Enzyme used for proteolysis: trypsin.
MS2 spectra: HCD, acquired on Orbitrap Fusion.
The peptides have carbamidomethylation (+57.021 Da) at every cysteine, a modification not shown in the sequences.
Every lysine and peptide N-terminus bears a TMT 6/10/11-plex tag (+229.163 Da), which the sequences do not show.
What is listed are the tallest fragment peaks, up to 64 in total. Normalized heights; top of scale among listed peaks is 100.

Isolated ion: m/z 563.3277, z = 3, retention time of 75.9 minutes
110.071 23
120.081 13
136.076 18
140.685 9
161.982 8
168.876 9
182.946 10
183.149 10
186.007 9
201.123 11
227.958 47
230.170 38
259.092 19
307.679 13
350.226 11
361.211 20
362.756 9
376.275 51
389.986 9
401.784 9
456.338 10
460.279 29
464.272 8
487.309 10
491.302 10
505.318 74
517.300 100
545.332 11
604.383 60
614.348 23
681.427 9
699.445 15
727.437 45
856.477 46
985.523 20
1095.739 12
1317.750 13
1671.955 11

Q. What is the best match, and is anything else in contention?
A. MVGPIEEVVEK, probability 99%

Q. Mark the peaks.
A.
mz,ion
230.17,tag ion
259.09,internal EE
361.21,b1
376.28,y1
460.28,b2
487.31,y2-H2O
505.32,y2
517.30,b3
604.38,y3
614.35,b4
699.45,a5
727.44,b5
856.48,b6
985.52,b7

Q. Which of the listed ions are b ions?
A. b1, b2, b3, b4, b5, b6 and b7.

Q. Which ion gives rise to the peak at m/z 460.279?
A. Ion b2 is the peak at m/z 460.279: the first 2 residues (MV), charge 1+.

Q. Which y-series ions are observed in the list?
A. y1, y2 and y3.